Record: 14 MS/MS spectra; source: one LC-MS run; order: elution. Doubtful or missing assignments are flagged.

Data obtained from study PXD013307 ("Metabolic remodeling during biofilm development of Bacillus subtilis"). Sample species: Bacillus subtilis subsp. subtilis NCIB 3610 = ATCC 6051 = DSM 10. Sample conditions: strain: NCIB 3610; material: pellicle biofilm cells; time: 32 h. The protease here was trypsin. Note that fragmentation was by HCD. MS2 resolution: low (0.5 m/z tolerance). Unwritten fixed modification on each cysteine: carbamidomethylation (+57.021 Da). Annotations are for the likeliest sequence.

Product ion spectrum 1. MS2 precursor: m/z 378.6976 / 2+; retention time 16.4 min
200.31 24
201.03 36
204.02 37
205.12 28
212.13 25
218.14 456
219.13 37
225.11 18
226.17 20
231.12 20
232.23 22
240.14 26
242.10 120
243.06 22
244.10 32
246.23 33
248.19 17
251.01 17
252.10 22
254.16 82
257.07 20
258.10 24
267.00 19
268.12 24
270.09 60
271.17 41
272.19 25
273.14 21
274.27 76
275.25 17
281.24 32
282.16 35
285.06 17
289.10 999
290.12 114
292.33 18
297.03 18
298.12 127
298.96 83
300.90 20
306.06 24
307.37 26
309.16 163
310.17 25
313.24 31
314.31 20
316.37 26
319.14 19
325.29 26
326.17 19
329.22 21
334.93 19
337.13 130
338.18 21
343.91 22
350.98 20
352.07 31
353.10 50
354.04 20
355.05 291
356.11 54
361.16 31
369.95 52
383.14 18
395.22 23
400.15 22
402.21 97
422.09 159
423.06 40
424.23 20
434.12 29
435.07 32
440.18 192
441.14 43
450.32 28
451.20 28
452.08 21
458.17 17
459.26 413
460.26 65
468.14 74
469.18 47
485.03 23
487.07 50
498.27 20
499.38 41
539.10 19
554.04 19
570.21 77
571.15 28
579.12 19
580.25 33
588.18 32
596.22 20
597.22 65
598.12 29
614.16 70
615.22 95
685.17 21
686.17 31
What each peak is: y2 218.14 | a3 270.09 | y3 289.10 | b3 298.12 | b4-H2O 337.13 | b4 355.05 | b4 isotope 356.11 | y4 402.21 | a5 440.18 | y5 459.26 | y5 isotope 460.26 | b5 468.14
Candidate: EGE(-18.01)GIAAK - 50%; E(-18.01)GEGIAAK - 35%
These differ only in where the modification sits.
Organism: Bacillus subtilis

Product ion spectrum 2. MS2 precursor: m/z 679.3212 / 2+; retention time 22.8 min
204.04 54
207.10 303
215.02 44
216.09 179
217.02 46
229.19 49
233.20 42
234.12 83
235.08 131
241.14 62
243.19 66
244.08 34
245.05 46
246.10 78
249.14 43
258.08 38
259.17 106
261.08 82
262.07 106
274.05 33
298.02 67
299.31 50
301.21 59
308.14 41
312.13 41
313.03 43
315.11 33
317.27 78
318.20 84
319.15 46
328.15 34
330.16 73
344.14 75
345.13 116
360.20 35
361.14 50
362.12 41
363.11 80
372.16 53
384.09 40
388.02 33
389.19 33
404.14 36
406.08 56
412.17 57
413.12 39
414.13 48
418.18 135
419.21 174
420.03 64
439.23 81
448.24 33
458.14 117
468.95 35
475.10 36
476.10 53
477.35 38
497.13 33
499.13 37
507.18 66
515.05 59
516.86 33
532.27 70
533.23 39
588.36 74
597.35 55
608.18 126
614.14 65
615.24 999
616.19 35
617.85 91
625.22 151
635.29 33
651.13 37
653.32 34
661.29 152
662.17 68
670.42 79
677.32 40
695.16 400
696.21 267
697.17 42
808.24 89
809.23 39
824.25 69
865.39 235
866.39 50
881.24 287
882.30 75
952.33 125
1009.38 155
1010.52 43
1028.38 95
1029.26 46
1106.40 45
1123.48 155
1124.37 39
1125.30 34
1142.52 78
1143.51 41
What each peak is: a2 207.10 | b2 235.08 | y2-NH3 245.05 | y2 262.07 | y3-H2O 345.13 | y3 363.11 | b4-H2O 388.02 | b4 406.08 | b5-H2O 475.10 | b5-NH3 476.10 | y5 507.18 | y6 608.18 | y7-H2O 677.32 | y7 695.16 | y8 808.24 | y8 isotope 809.23 | y9 865.39 | y9 isotope 866.39 | y10 952.33 | y11 1009.38 | y11 isotope 1010.52 | y12-NH3 1106.40 | y12 1123.48 | y12 isotope 1124.37
Candidate: SFNGSGISTSGTSR - 99%
Cleavages seen: 10 of 13; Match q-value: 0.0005; Organism: Bacillus subtilis; Stretches of unproven order: S1-F2, S10-G11, S13-R14

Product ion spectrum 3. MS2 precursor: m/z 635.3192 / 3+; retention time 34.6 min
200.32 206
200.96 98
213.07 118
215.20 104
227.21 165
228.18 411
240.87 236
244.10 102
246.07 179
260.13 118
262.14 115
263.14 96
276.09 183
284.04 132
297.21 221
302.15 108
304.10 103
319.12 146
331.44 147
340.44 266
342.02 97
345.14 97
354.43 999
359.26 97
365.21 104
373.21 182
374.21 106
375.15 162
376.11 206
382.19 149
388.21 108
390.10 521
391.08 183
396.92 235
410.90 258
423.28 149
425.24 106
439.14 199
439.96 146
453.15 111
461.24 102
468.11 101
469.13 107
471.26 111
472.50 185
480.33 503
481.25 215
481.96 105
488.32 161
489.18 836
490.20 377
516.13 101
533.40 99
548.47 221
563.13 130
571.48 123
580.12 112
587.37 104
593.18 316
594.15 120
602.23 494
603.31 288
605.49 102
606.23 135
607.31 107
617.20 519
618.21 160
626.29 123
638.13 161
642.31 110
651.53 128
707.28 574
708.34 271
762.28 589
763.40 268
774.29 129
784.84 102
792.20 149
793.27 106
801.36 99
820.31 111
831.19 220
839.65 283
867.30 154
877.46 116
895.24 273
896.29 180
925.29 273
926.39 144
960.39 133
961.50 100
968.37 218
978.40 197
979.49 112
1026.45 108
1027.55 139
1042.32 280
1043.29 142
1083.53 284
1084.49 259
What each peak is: b2 228.18 | b5++ 297.21 | y3 319.12 | b6++ 354.43 | b3 365.21 | y4 390.10 | y4 isotope 391.08 | b4 480.33 | b4 isotope 481.25 | y5 489.18 | b5 593.18 | b5 isotope 594.15 | y6 602.23 | y7 762.28 | y7 isotope 763.40 | y8 925.29 | y8 isotope 926.39 | y9 1026.45 | y10 1083.53
Candidate: RAHDLN(+0.98)IGTYCIVASGR - 55%

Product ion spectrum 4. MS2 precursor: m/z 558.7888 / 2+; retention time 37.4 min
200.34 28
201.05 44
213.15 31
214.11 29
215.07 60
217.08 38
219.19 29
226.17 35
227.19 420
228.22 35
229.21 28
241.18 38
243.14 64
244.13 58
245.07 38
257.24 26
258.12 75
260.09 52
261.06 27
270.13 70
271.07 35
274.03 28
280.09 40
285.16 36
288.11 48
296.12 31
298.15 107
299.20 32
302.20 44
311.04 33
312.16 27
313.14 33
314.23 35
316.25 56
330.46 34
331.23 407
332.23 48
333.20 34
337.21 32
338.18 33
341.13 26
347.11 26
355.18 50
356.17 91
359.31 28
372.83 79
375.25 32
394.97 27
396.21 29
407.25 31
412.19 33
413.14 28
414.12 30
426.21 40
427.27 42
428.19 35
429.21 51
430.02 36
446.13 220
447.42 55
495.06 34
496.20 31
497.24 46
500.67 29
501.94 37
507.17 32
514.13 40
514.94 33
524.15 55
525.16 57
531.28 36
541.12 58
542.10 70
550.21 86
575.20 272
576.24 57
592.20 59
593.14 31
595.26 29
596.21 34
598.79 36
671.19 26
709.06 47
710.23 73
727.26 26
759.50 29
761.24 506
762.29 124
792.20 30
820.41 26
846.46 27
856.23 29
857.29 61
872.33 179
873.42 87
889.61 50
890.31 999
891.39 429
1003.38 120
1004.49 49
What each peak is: b2 227.19 | y2 274.03 | y3-H2O 313.14 | y3 331.23 | b3-H2O 338.18 | b3 356.17 | y4 446.13 | y5 575.20 | y5 isotope 576.24 | b5 671.19 | y6 761.24 | y6 isotope 762.29 | y7-H2O 872.33 | y7-H2O isotope 873.42 | y7 890.31 | y7 isotope 891.39 | y8 1003.38 | y8 isotope 1004.49
Candidate: LIEWEN(+0.98)GVR - 90%
Cleavages seen: 7 of 8; Organism: Bacillus subtilis; Stretches of unproven order: V8-R9

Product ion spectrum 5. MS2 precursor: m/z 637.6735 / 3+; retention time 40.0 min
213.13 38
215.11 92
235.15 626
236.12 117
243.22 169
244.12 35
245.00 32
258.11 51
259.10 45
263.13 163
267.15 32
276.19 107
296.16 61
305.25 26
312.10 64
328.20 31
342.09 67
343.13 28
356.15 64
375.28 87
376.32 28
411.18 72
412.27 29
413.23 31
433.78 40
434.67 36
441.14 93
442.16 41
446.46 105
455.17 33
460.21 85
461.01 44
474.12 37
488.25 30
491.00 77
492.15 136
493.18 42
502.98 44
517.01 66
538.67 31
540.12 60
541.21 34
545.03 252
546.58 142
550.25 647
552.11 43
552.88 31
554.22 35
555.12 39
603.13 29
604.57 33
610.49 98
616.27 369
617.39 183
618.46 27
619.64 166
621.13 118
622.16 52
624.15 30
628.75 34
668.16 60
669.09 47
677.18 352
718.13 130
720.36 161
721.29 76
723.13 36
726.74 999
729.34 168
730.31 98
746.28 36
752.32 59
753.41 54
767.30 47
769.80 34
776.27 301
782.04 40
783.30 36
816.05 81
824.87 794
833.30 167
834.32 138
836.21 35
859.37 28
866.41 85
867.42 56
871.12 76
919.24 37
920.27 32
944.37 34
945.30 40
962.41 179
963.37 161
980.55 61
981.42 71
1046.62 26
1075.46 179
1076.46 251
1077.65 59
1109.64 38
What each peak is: a2 235.15 | y2-H2O 258.11 | b2 263.13 | y2 276.19 | b3-H2O 342.09 | y3 375.28 | y3 isotope 376.32 | b4-H2O 441.14 | y4 488.25 | y5 545.03 | y15+++ 550.25 | y6 616.27 | y6 isotope 617.39 | y11++ 619.64 | y12++ 677.18 | y13++ 726.74 | y7 729.34 | y7 isotope 730.31 | y14++ 776.27 | y15-H2O++ 816.05 | y15++ 824.87 | y8 866.41 | y8 isotope 867.42 | y9 981.42 | y10 1109.64
Candidate: YVPVVDEQN(+0.98)HLAGIVTR - 55%; YVPVVDEQ(+0.98)NHLAGIVTR - 40%
These differ only in where the modification sits.
Organism: Bacillus subtilis

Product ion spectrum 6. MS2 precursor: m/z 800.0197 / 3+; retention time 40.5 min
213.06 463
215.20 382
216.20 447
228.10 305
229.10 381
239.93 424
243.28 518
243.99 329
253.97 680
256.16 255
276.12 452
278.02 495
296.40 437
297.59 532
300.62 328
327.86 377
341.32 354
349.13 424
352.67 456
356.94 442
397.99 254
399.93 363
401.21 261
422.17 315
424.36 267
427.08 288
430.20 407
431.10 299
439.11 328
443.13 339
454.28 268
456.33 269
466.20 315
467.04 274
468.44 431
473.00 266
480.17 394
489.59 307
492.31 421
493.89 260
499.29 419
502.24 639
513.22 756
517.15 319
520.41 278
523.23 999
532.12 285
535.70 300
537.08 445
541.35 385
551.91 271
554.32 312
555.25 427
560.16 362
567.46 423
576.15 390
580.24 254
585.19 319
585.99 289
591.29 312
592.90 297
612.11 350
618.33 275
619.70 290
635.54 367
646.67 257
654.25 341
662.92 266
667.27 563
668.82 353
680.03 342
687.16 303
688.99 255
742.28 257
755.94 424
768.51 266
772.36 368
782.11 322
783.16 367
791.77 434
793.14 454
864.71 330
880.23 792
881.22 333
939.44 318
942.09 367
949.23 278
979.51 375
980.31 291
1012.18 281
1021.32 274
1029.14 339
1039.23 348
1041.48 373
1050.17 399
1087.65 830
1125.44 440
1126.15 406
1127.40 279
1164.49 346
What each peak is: no ion series assigned
Candidate: no confident match

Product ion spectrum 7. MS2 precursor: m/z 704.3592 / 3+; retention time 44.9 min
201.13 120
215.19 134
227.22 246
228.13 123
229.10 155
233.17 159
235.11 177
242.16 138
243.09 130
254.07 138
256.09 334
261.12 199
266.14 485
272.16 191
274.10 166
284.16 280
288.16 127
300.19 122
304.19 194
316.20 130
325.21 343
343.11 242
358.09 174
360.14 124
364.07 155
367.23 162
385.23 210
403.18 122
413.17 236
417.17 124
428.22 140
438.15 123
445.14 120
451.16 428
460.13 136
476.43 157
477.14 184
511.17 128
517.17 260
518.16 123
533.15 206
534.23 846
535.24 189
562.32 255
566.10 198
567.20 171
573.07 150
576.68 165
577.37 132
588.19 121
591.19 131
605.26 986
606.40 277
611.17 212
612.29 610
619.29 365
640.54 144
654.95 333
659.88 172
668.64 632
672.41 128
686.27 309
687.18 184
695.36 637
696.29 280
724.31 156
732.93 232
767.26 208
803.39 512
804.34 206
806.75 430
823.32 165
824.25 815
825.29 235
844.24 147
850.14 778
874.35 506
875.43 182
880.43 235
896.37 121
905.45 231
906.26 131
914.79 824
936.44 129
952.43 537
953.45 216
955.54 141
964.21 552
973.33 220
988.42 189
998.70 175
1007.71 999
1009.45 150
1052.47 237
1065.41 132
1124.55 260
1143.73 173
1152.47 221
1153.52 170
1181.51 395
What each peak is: a3 or y2-H2O 256.09 | y2 274.10 | b3 284.16 | b4 413.17 | y4-NH3 517.17 | y4 534.23 | y4 isotope 535.24 | b10++ 562.32 | y5 605.26 | y5 isotope 606.40 | y11++ 612.29 | b11++ 619.29 | b12++ 654.95 | y12++ 668.64 | y6-H2O 686.27 | b13-H2O++ 695.36 | y13++ 732.93 | y7 803.39 | y7 isotope 804.34 | y14++ 806.75 | y15++ 850.14 | y8 874.35 | y8 isotope 875.43 | y16++ 914.79 | y17++ 964.21 | y9 988.42 | y18++ 1007.71
Candidate: PSVESFELD(-18.01)HNAVVAPYVR - 80%

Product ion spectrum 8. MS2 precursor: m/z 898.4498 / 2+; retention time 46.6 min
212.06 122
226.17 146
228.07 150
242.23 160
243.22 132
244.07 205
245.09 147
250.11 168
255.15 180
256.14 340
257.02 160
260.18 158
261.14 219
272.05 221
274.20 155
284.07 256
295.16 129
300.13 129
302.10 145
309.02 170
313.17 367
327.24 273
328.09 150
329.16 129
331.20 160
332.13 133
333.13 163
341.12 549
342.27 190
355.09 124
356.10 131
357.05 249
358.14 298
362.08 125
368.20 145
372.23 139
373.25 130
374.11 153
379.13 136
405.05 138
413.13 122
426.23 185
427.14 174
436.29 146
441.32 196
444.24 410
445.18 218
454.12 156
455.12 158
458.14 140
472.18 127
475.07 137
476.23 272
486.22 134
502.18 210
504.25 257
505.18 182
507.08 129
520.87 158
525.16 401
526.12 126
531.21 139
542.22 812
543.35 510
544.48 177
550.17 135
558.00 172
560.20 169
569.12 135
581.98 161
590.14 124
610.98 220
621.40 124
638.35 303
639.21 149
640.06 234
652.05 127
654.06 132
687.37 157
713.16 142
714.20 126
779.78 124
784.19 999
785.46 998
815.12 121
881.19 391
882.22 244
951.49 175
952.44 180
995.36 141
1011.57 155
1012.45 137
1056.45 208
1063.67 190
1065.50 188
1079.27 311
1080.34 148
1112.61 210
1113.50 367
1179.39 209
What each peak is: b3-H2O 226.17 | y2-H2O 242.23 | b3 244.07 | y2 260.18 | y3-H2O 313.17 | y3 331.20 | b4-NH3 341.12 | b4 358.14 | y4-H2O 426.23 | y4 444.24 | b5-NH3 504.25 | y12++ 638.35 | y7 687.37 | y8 784.19 | b7 785.46 | b9-NH3 995.36 | y10 1011.57 | y11 1112.61
Candidate: N(+0.98)GANYYTNIPAGDLAIK - 90%
Cleavages seen: 10 of 16; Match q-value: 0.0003; Organism: Bacillus subtilis; Stretches of unproven order: N1-A3, N8-I9, A11-D13, I16-K17

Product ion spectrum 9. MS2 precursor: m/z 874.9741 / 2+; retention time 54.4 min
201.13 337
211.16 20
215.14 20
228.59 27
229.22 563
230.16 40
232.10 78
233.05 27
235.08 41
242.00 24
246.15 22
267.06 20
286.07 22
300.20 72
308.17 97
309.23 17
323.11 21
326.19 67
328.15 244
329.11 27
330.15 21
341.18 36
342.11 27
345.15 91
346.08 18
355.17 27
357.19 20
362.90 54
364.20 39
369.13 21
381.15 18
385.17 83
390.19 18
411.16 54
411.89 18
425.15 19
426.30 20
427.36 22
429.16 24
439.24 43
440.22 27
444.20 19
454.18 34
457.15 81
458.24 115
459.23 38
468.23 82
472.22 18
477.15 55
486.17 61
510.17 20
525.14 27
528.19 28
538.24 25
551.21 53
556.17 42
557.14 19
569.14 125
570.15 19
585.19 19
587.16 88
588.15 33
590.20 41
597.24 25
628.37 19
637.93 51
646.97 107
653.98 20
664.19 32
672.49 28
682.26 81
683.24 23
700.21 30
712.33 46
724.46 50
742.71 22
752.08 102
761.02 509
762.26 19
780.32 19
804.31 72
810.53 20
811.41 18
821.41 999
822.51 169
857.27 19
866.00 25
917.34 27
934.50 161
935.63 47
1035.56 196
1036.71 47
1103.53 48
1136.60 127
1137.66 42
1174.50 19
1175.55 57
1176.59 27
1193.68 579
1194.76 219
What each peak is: a2 201.13 | y2-NH3 215.14 | b2 229.22 | y2 232.10 | b3-H2O 308.17 | b3 326.19 | y3-NH3 328.15 | y3 345.15 | a4 429.16 | b4-H2O 439.24 | b4 457.15 | y4 458.24 | y4 isotope 459.23 | y8++ 468.23 | a5 528.19 | b5-H2O 538.24 | b5 556.17 | b5 isotope 557.14 | y5 587.16 | y5 isotope 588.15 | y11++ 597.24 | y12++ 646.97 | y13++ 712.33 | y6 724.46 | y14-H2O++ 752.08 | y14++ 761.02 | y7 821.41 | y7 isotope 822.51 | y8 934.50 | y8 isotope 935.63 | y9 1035.56 | y9 isotope 1036.71 | y10 1136.60 | y10 isotope 1137.66 | y11-H2O 1175.55 | y11 1193.68 | y11 isotope 1194.76
Candidate: EVPMVGTTIPHEIIGR - 99%
Cleavages seen: 13 of 15; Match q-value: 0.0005; Organism: Bacillus subtilis; Stretches of unproven order: E1-V2, G15-R16

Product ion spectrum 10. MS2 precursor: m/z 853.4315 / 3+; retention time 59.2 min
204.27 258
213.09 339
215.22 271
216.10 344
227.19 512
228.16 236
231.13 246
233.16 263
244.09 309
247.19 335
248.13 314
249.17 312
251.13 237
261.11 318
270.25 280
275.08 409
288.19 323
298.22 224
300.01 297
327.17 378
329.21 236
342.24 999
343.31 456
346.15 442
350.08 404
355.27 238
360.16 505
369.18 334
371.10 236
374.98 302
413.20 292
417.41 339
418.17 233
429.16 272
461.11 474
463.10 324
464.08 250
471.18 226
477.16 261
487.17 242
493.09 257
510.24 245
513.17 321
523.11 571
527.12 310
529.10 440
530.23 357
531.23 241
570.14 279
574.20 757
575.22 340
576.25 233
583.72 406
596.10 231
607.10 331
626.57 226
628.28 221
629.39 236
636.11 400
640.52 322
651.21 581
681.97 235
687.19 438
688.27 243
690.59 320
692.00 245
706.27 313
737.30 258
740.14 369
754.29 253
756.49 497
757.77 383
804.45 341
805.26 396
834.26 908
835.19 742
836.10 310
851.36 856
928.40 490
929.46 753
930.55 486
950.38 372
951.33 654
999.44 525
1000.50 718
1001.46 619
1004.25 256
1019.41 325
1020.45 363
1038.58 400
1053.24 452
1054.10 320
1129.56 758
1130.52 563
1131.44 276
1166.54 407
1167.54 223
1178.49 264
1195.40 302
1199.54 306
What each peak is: b2-H2O 231.13 | a3 350.08 | y4 523.11 | b9++ 583.72 | y5 636.11 | b10++ 640.52 | b11-H2O++ 681.97 | y6 737.30 | b13++ 804.45 | y7 851.36 | y8 950.38 | b8 1053.24 | b8 isotope 1054.10 | b9 1166.54 | b9 isotope 1167.54
Candidate: FTEFERNELITNLVNTLSTCR via the M+1 peak - 98%
Cleavages seen: 8 of 20; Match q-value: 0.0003; Organism: Bacillus subtilis; Stretches of unproven order: F1-E8, T11-L13, S18-R21

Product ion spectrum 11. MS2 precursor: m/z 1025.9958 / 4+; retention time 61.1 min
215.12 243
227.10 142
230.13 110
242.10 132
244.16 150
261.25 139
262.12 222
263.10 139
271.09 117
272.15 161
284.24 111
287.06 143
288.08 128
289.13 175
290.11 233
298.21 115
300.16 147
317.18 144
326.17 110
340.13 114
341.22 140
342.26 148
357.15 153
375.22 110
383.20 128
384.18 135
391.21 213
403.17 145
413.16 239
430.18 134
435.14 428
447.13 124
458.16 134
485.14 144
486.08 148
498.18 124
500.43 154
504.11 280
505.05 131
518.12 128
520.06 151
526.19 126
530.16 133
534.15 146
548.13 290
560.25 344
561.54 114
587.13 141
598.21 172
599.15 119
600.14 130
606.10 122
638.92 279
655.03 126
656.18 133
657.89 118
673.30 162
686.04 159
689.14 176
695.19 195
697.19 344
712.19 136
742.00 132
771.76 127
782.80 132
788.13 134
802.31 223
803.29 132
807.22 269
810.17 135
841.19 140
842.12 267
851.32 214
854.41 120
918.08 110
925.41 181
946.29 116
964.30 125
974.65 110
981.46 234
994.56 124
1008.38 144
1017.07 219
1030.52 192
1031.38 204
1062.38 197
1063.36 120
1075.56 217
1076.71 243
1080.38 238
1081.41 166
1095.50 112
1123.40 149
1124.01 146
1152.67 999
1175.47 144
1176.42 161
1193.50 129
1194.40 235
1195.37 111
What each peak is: y3 435.14 | b5-H2O 530.16 | y4 534.15 | b5 548.13 | b6 695.19 | y5 697.19 | b7 810.17 | y7 925.41 | b10-H2O 1062.38 | b10 1080.38 | b10 isotope 1081.41 | y18++ 1095.50 | y19++ 1124.01 | y20++ 1152.67 | b11-H2O 1175.47 | b11-NH3 1176.42 | b11 1193.50
Candidate: TADM(+15.99)LFDNGVLTCEITGGEIFVHPNAN(+0.98)EILDYVCKK - 50%; TADM(+15.99)LFDNGVLTCEITGGEIFVHPN(+0.98)ANEILDYVCKK - 40%
Organism: Bacillus subtilis

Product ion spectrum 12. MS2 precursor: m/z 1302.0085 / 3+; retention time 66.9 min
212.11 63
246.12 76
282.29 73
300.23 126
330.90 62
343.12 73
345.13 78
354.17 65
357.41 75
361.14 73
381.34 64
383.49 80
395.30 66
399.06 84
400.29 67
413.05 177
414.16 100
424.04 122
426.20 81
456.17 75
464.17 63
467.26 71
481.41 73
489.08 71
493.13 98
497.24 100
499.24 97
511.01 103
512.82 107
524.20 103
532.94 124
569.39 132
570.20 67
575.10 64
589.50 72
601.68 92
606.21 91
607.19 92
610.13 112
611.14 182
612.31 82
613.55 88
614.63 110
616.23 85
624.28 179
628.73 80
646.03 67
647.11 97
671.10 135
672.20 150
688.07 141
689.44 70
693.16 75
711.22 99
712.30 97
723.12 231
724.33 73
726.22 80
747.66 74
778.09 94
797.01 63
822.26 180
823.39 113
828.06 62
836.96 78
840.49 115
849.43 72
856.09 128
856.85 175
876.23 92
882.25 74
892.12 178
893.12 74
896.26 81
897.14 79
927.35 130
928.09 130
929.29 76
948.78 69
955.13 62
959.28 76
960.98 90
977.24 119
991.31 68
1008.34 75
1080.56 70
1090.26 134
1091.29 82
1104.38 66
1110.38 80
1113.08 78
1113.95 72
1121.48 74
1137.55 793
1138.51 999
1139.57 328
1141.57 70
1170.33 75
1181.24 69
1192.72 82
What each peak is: y2 246.12 | y3-H2O 343.12 | y3 361.14 | y4 524.20 | b5 532.94 | y10++ 569.39 | b6 646.03 | y5 671.10 | y7 856.09 | b8 876.23 | y8 927.35 | b9-H2O 959.28 | b9 977.24 | y10 1137.55
Candidate: TTTNDITETNEIPNPDSLVVGQTIVIPIAGQFYDVK via the M+1 peak - 85%
Cleavages seen: 11 of 35; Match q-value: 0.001; Stretches of unproven order: T1-D5, T7-E8, N10-I26, P27-I28, G30-Q31, V35-K36

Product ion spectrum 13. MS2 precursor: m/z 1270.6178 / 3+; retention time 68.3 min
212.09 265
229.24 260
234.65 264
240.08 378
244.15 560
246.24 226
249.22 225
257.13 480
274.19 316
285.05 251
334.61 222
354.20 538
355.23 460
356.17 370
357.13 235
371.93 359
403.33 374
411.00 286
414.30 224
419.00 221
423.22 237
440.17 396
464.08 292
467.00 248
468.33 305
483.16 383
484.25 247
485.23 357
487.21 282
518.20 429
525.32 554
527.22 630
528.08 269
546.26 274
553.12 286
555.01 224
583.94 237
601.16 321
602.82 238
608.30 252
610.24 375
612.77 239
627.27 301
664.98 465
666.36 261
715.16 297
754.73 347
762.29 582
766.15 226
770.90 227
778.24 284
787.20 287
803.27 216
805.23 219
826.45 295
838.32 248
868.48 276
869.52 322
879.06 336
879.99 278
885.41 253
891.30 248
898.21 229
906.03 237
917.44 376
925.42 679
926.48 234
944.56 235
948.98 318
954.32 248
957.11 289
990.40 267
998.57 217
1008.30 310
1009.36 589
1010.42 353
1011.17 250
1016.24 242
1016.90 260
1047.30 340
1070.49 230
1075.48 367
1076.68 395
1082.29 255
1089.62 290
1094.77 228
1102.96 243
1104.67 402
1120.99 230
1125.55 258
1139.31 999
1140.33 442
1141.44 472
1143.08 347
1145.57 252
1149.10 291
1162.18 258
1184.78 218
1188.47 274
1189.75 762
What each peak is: b2 257.13 | y2 274.19 | b3 371.93 | y3 403.33 | b4 485.23 | y4 518.20 | b11++ 612.77 | y6 778.24 | b8-H2O 885.41 | y8 1008.30 | b10-NH3 1070.49 | y9 1139.31 | y9 isotope 1140.33 | b22++ 1141.44
Candidate: QQDLGPYTPSHTVDQLSEGGLGLYLMETLM(+15.99)DEVR via the M+1 peak - 85%
Cleavages seen: 11 of 33; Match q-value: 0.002; Organism: Bacillus subtilis; Stretches of unproven order: G5-H11, T12-G22, L23-L25, E27-T28, L29-M30, V33-R34

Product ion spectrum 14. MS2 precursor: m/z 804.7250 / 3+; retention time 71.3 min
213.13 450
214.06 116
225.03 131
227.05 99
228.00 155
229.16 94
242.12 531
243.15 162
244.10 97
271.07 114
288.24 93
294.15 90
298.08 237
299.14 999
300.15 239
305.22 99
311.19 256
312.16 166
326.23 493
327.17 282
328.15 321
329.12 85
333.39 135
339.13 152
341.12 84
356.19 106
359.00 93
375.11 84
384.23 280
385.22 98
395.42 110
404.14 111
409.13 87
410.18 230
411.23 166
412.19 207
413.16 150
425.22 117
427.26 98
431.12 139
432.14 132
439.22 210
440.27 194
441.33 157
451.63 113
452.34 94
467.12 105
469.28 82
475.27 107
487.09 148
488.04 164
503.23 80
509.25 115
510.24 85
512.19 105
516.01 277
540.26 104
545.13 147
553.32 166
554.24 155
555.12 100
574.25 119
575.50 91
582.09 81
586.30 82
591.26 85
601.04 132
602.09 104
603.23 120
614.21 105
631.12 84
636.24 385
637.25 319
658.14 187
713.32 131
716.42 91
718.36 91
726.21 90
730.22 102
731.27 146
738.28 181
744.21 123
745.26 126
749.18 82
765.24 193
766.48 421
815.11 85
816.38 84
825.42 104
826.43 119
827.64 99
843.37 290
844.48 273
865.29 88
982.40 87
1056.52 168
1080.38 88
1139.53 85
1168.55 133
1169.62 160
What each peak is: y6++ 326.23 | b3 328.15 | b4 427.26 | y5-NH3 503.23 | y7 738.28 | y8 825.42
Candidate: QAQVNVQNLNTRYGSSMGSSNR via the M+1 peak - 40%